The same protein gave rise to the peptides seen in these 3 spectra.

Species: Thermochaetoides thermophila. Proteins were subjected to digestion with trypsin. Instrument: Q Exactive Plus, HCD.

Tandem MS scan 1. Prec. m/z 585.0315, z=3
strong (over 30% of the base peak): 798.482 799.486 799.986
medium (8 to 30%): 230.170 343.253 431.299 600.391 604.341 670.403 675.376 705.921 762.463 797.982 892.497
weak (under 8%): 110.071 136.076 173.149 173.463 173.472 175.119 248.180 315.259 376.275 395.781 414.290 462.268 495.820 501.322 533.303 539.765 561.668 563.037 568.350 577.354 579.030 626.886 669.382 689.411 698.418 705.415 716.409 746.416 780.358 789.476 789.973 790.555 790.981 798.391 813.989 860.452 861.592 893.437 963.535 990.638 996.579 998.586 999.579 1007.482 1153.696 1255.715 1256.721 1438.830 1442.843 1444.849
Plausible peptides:
#1 (tmt)-LASVYEAGK(tmt)K(tmt) (0.99)
Interpreted peaks: immonium Y (136.08) | intact tag (230.17) | a1 (315.26) | b1 (343.25) | y1 (376.28) | y3^2 (395.78) | b2 (414.29) | y4^2 (431.30) | y5^2 (495.82) | b3 (501.32) | y6-18^2 (568.35) | y6^2 (577.35) | prec-18^3 (579.03) | b4 (600.39) | y7^2 (626.89) | y8^2 (670.40) | b9^2 (689.41) | y9^2 (705.92) | y3 (790.56) | y4 (861.59) | b6 (892.50) | b7 (963.54) | y5 (990.64) | y6 (1153.70)

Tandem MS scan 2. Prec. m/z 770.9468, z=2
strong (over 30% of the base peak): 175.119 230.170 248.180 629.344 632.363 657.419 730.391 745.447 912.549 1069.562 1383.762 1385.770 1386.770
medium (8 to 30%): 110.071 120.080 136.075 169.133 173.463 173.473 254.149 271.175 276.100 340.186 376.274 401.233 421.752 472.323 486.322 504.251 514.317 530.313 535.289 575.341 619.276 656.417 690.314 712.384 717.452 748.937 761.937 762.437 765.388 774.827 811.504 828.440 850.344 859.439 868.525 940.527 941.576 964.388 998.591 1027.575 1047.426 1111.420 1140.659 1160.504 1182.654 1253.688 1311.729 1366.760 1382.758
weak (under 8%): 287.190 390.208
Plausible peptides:
#1 (tmt)-GNIDTPLELAIR (0.99)
Interpreted peaks: y1 (175.12) | intact tag (230.17) | y2-17 (271.18) | b1 (287.19) | PLE internal (340.19) | b2 (401.23) | y4 (472.32) | a3 (486.32) | b3 (514.32) | b4 (629.34) | b5-18 (712.38) | b5 (730.39) | prec-18^2 (761.94) | prec-17^2 (762.44) | y7 (811.50) | y8 (912.55) | b7 (940.53) | y9 (1027.58) | b8 (1069.56) | y10 (1140.66) | b9 (1182.65) | b10 (1253.69)

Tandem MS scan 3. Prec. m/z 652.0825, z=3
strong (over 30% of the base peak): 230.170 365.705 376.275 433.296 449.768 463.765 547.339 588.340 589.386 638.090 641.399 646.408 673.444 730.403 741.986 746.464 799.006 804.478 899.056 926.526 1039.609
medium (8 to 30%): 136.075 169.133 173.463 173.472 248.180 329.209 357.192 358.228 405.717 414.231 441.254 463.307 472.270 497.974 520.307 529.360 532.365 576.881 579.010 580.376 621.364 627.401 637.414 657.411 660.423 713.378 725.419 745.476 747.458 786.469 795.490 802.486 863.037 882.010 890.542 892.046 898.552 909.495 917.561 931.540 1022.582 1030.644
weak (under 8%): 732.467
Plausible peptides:
#1 (tmt)-QNPLLK(tmt)EPLSK(tmt) (0.99)
Interpreted peaks: intact tag (230.17) | b1 (358.23) | y1 (376.28) | y2 (463.31) | b2 (472.27) | b6^2 (576.88) | y6^2 (580.38) | b7^2 (641.40) | prec-17^3 (646.41) | y4 (673.44) | y9^2 (741.99) | b9^2 (746.46) | b5 (795.49) | y10^2 (799.01) | y5 (802.49)

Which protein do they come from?
Phosphoketolase-like protein (CTHT_0017250, G0S2H5, Chaetomium thermophilum).

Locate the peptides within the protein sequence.
QNPLLKEPLSK (55-65), LASVYEAGKK (447-456), GNIDTPLELAIR (741-752).

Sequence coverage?
Of the 829 residues in the protein, the peptides cover 33, or 4%.